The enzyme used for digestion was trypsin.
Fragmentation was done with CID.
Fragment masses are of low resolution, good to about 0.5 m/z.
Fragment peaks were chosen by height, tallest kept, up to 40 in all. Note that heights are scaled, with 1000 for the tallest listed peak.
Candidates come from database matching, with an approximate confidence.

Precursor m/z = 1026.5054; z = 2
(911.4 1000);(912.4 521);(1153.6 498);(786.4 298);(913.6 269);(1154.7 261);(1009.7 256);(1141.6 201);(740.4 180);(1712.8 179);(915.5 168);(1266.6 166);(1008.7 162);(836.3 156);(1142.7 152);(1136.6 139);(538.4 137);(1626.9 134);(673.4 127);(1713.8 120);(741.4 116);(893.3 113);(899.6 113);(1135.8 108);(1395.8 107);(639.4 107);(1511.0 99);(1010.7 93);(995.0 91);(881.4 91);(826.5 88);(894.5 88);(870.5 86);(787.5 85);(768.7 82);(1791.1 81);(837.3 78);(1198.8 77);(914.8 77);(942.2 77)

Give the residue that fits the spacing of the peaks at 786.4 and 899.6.
Delta = 113.2; match: leucine or isoleucine (L/I) (residue mass 113.1).

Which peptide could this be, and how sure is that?
1) ILISDDEIEIGNTTFEKD: 99%

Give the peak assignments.
y4	538.4
y5 or b6-H2O	639.4
y6	740.4
b7	786.4
b7 iso1	787.5
b8-H2O	881.4
b8	899.6
y8	911.4
y8 iso1	912.4
y10-NH3	1136.6
b10	1141.6
b10 iso1	1142.7
y10	1153.6
y10 iso1	1154.7
b11	1198.8
y11	1266.6
y12 or b13-H2O	1395.8
y15	1712.8
y15 iso1	1713.8
b16	1791.1

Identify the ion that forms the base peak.
The peak at m/z 911.4 is y8: the last 8 residues (GNTTFEKD), charge 1+.

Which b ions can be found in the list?
b7, b8, b10, b11 and b16.

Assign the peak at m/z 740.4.
The ion y6 accounts for m/z 740.4: the last 6 residues (TTFEKD), charge 1+.